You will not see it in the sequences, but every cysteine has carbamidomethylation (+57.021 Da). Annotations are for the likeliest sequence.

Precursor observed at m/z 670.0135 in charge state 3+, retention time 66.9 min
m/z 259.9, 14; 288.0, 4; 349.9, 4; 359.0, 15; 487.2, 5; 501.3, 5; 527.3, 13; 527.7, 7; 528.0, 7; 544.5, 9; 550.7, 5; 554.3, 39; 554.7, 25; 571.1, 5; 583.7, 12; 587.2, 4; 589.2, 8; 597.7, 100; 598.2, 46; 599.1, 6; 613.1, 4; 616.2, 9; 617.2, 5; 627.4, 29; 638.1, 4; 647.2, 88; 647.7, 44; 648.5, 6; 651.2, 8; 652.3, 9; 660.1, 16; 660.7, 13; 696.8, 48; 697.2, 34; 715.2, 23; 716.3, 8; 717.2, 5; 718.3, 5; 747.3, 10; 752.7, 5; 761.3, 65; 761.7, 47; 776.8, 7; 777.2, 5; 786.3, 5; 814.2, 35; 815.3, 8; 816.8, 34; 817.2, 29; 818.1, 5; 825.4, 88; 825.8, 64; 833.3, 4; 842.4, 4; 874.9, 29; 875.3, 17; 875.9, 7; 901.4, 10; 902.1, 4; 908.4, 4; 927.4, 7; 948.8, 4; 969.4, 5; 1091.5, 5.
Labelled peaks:
554.3  y10(2+)
597.7  y11(2+)
647.2  y12(2+)
696.8  y13(2+)
761.3  y14(2+)
825.4  y15(2+)
874.9  y16(2+)
583.7  y16(3+)
627.4  y17(3+)
259.9  b3
359.0  b4
487.2  b5
616.2  b6
715.2  b7
814.2  b8
901.4  b9
651.2  y6-NH3 or y18(3+)
617.2  b6 M+1
716.3  b7 M+1
815.3  b8 M+1
Sequence: GAMVQEVVSPDNIAHVVSR (0.90)
Formula: C85H142N26O28S
Monoisotopic mass: 2007.0208 Da
Precursor mass error: -1.0 ppm
Intensity explained: 53%
Residues whose order the peaks leave open: G1-A2, P10-R19

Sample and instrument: Sample origin: Rhizobium cf. leguminosarum. Sample conditions: material: whole cell lysate; treatment: sulfoquinovose. The proteins were cleaved with trypsin. MS instrument: LTQ Orbitrap Elite | fragmentation: CID. Expect fragment mass errors of up to 0.5 m/z.